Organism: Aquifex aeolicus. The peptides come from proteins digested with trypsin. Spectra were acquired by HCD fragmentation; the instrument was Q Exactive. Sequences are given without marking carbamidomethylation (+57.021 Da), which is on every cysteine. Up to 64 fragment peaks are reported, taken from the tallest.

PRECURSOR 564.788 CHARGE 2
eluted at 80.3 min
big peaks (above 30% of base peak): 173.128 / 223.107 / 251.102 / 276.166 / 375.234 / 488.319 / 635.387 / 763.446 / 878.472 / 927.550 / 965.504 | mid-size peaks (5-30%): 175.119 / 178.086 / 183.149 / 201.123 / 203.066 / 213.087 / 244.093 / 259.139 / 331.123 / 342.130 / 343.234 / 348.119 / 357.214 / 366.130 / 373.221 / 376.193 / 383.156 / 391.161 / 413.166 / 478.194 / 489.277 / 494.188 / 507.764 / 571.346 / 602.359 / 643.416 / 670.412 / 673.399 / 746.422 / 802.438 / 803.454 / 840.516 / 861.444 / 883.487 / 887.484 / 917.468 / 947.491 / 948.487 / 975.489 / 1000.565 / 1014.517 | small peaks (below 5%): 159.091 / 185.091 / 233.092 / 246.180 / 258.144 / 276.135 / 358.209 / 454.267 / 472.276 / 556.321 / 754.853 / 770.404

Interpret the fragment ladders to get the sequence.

For the precursor at m/z 564.788 in charge state 2+, the neutral mass is 1127.561 Da.

From the C-terminus, the y series, with water plus one proton (19.018) as its origin:
y1 175.119: +156.101 = R
y2 276.166: +101.047 = T
y3 375.234: +99.068 = V
y4 488.319: +113.085 = L/I
y5 635.387: +147.068 = F
y6 763.446: +128.059 = Q
y7 878.472: +115.026 = D
y8 965.504: +87.032 = S
Intact peptide (MH+) less the final y ion: 163.06 = Y

Stepping through the b ions from the N-terminus, beginning from a proton (1.007):
b2 251.102: +250.095 = maybe S + Y; order not shown
b3 366.130: +115.028 = D
b4 494.188: +128.058 = Q

The match is YSDQFIVTR (calculated mass 1127.561 Da). The mass differences alone cannot distinguish L from I.

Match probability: 0.99
Fragment ions: 173.128 int. VT-CO | 175.119 y1 | 201.123 int. VT | 203.066 int. SD | 223.107 a2 | 233.092 b2-H2O | 244.093 int. DQ | 251.102 b2 | 259.139 y2-NH3 | 276.135 int. QF | 276.166 y2 | 331.123 int. SDQ | 348.119 b3-H2O | 358.209 y3-NH3 | 366.130 b3 | 373.221 y6-H2O 2+ | 375.234 y3 | 391.161 int. DQF | 478.194 int. SDQF | 488.319 y4 | 494.188 b4 | 635.387 y5 | 746.422 y6-NH3 | 763.446 y6 | 861.444 y7-NH3 | 878.472 y7 | 947.491 y8-H2O | 948.487 y8-NH3 | 965.504 y8